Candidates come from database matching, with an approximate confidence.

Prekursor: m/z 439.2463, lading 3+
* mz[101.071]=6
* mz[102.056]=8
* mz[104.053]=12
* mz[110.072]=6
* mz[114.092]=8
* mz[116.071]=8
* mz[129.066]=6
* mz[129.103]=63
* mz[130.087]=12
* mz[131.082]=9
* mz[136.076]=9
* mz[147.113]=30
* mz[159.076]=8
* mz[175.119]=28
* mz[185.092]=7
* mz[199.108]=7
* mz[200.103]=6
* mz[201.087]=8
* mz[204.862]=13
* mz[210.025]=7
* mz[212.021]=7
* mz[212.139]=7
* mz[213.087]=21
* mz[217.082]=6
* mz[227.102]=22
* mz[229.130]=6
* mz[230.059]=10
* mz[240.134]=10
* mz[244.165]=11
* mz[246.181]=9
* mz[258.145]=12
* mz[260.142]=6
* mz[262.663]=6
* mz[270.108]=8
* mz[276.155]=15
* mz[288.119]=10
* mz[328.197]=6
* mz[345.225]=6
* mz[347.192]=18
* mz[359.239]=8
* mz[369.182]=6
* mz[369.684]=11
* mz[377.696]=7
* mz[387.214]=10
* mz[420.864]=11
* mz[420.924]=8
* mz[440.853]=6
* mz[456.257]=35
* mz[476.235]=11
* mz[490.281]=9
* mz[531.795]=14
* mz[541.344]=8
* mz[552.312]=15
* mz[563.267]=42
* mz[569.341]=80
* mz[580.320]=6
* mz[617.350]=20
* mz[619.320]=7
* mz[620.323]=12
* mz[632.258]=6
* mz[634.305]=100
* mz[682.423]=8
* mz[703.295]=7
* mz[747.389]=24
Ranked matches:
1. KQAQILASEAEK (99%)
PTMs: none
Molecular formula: C56H98N16O20
Precursor mass error: +2.1 ppm
Cleavages seen: 9 of 11
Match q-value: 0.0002
From protein: Stomatin-like protein 2, mitochondrial (STOML2, Q9UJZ1)
Position in protein: 222-233
Taxon: Homo sapiens
Measured neutral mass: 1314.717 Da
Residues whose order the peaks leave open: K1-A3
Peaks accounted for: 101.071 = imm Q, 102.056 = imm E, 129.103 = y1-18, 130.087 = y1-17, 131.082 = internal-AS-28, 147.113 = y1, 159.076 = internal-AS, 200.103 = internal-QA, 201.087 = internal-EA, 217.082 = internal-SE, 240.134 = b2-17, 258.145 = y2-18, 270.108 = internal-ASE-18, 276.155 = y2, 288.119 = internal-ASE, 328.197 = b3, 347.192 = y3, 456.257 = b4, 476.235 = y4, 541.344 = a5, 552.312 = b5-17, 563.267 = y5, 569.341 = b5, 634.305 = y6, 682.423 = b6, 747.389 = y7

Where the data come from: The material is from Homo sapiens. Sample conditions: strain: NB4; material: cells; genotype: BirA* ligase only (control); extract: neutravidin pulldown of biotinylated proteins; method: BioID, label-free DDA, Q Exactive HF-X. Protease for the digest: trypsin. Ion dissociation was performed by HCD.